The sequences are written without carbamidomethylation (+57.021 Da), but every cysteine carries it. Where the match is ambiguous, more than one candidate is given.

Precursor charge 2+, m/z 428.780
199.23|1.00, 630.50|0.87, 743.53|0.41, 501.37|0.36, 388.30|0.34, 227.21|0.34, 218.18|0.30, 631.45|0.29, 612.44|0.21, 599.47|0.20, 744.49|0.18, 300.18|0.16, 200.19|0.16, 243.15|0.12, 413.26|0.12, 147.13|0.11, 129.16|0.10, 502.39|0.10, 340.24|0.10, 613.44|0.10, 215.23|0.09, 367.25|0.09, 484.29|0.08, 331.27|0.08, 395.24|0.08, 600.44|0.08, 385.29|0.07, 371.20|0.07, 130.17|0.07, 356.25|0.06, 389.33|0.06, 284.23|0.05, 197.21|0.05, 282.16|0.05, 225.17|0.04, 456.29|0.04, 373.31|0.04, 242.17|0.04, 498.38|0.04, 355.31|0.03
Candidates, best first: {"LLEIGLAK": "99%"}
Modified residues: none | Molecular formula: C40H73N9O11 | Calculated monoisotopic mass: 855.5430 Da | Organism: Nitrosopumilus maritimus | Order not fixed by the main ion series: none
Fragment annotation: 147.13 = y(1) | 218.18 = y(2) | 331.27 = y(3) | 388.30 = y(4) | 501.37 = y(5) | 630.50 = y(6) | 743.53 = y(7) | 227.21 = b(2) | 356.25 = b(3) | 129.16 = y(1)-H2O | 371.20 = y(4)-NH3 | 484.29 = y(5)-NH3 | 612.44 = y(6)-H2O | 199.23 = a(2) | 498.38 = a(5) | 389.33 = y(4) isotope | 502.39 = y(5) isotope | 613.44 = y(6)-H2O isotope | 631.45 = y(6) isotope | 744.49 = y(7) isotope

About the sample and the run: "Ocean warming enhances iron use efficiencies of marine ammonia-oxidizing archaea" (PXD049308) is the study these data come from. The biological material was derived from Nitrosopumilus maritimus SCM1. Recorded for this sample: strain: SCM1; material: whole cells; medium: trace metal clean medium with 1 mM ammonia. Protein digestion was performed with trypsin. The instrument used was Orbitrap Fusion. MS2 resolution: low (0.5 m/z tolerance).